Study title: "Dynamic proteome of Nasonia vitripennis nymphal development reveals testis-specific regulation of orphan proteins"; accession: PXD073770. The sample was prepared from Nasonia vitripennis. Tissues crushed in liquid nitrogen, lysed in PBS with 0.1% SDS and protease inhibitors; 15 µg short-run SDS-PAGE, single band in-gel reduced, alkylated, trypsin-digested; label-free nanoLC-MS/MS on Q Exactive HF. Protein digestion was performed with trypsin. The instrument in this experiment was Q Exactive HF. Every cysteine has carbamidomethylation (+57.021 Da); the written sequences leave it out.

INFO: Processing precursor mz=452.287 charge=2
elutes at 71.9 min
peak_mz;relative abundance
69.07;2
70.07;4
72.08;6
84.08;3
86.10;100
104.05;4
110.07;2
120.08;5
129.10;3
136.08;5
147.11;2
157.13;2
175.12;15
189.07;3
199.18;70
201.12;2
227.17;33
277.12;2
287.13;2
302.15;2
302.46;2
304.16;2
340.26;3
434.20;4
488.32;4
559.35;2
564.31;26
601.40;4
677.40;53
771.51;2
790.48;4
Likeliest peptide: IIILFER
Est. probability: 99%
Chemical formula: C44H74N10O10
Calculated mass: 902.5589 Da
Bonds covered: 5 of 6
Order not fixed by the main ion series: L4-F5
Interpreted peaks:
- immonium L/I, 86.10
- immonium F, 120.08
- y1, 175.12
- a2, 199.18
- b2, 227.17
- internal FE, 277.12
- y2-17, 287.13
- y2, 304.16
- b3, 340.26
- y3-17, 434.20
- y4, 564.31
- y5, 677.40
- y6, 790.48
Likely also present: MGLLTVLR/2 at m/z 451.78, with b2 189.07, b3 302.15, y4 488.32, y5 601.40, y7 771.51